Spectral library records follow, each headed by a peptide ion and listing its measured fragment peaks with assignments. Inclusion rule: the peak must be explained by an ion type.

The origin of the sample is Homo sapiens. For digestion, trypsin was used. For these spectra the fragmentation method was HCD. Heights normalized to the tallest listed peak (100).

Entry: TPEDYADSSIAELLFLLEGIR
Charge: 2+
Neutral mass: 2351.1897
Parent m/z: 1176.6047
peak_mz	int	Ion
171.113	32	a2
175.119	79	y1
199.108	33	b2
342.131	50	internal PED
443.180	51	b4
505.192	22	internal PEDY
606.245	25	b5
700.439	24	y6
792.301	26	b7
847.506	30	y7
960.602	37	y8
1073.672	24	y9
1202.706	46	y10
1273.754	100	y11
1560.888	44	y14
1675.928	44	y15
1746.970	38	y16
$$$$
Assignment confidence: almost certain

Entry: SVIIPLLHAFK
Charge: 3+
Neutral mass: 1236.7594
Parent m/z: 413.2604
peak_mz	int	Ion
86.097	64	Imm-L/I
110.072	6	Imm-H
120.081	10	Imm-F
129.103	11	y1-18
130.087	5	y1-17
147.114	9	y1
159.113	100	a2
183.150	16	internal IP-28
187.108	18	b2
199.181	32	internal II-28
209.104	4	internal HA
211.145	8	internal IP
227.175	7	internal II
294.182	3	y2
300.192	5	b3
322.188	4	internal LHA
365.220	4	y3
435.275	3	internal LLHA
461.285	5	y8-17(2+)
502.278	9	y4
532.323	10	internal PLLHA
615.362	14	y5
679.396	4	internal PLLHAF
728.444	10	y6
825.504	23	y7
$$$$
Assignment confidence: almost certain